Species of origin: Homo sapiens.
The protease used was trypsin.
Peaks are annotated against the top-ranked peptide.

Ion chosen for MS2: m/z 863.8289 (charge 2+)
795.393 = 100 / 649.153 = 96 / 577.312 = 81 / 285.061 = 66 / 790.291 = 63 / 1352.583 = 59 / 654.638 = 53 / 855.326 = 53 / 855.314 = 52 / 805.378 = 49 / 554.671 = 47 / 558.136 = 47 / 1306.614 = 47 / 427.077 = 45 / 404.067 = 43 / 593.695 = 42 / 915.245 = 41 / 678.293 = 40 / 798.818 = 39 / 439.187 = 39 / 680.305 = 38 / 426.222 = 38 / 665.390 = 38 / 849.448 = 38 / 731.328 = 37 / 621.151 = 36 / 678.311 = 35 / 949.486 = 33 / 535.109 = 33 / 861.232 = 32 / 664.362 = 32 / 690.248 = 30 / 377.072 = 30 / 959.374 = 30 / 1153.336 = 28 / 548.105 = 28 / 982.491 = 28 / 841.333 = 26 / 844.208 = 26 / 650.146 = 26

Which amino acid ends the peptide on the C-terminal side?
Residue: lysine (K).

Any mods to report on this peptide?
Yes, it is modified: phosphorylation on Y2 and carbamidomethylation on C3.

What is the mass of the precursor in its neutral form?
By the relation M = (m/z − 1.00728) × 2, M is 1725.643 Da.

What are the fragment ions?
795.393 (y7), 1352.583 (y12), 535.109 (b3 +MY[Phospho]C[Carbamidomethyl]), 649.153 (b4 +N), 861.232 (b6 +PD), 844.208 (b6-17), 915.245 (b7-17), 855.314 (precursor-17^2)

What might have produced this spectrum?
MY[Phospho]C[Carbamidomethyl]NPDAMSSLTEK
Match confidence: very high
Close rivals: nothing close

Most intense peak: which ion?
The ion y7 accounts for m/z 795.393: the last 7 residues (MSSLTEK), charge 1+.